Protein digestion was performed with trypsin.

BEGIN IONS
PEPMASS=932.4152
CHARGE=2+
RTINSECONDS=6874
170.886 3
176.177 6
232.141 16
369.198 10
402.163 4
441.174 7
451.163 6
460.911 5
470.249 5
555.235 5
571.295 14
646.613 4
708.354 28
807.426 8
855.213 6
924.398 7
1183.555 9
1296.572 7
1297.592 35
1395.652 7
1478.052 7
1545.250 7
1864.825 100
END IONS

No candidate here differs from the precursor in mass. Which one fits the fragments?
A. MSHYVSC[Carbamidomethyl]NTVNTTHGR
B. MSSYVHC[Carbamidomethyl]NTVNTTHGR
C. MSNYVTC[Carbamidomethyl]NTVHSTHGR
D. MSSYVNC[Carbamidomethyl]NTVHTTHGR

D fits best. The b and y ion matches total 4 for A, 6 for B, 3 for C and 8 for D.

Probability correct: 99%
Matched peaks:
- 232.141: y2
- 369.198: y3
- 451.163: b4-H2O
- 470.249: y4
- 571.295: y5
- 708.354: y6
- 807.426: y7
- 1296.572: y11
- 1395.652: y12